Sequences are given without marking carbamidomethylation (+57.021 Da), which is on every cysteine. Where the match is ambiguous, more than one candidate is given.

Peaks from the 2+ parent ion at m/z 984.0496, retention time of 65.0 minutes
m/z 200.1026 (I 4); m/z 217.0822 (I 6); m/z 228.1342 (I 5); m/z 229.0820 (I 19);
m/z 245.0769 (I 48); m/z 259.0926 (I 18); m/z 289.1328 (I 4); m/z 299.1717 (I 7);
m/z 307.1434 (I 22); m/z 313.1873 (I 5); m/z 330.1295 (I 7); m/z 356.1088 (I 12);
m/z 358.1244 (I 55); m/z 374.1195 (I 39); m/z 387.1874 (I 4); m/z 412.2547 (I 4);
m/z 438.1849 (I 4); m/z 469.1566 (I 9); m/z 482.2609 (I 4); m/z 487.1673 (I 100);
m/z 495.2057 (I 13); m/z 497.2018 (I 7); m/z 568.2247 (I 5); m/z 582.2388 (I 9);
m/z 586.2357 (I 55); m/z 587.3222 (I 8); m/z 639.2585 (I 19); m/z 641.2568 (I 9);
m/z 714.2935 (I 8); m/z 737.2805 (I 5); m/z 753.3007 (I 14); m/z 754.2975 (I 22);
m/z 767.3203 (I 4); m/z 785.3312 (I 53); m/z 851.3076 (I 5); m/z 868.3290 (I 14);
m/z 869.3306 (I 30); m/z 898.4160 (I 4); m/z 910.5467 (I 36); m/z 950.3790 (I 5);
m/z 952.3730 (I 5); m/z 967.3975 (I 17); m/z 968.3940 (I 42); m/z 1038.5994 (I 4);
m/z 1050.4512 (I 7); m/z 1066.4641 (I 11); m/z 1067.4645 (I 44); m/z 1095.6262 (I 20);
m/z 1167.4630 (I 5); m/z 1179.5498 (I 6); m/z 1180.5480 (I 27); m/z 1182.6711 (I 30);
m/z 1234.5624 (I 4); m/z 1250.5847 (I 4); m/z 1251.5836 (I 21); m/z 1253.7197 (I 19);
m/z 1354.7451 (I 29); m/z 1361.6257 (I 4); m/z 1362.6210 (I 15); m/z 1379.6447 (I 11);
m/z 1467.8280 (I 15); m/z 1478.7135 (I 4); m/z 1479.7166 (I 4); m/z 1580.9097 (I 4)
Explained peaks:
587.32 y6
910.55 y9 +PLL
1038.60 y10 +Q
1095.63 y11 +G
1354.75 y14 +TAS
1467.83 y15 +L
1580.91 y16 +L
387.19 b4
482.26 b5-18
Peptide call: ASVELLTASGQPLLGNALGR, probability 90%
Modified residues: none
Error: -0.0 ppm
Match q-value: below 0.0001
Observed mass: 1966.085 Da
Order taken from the database: A1-E4, T7-S9, P12-L14, G15-R20

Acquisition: Material from Schistosoma mansoni was analysed. The sample: material: esophageal fragment; time: adult, 45 days after mouse infection. Digestion enzyme: trypsin.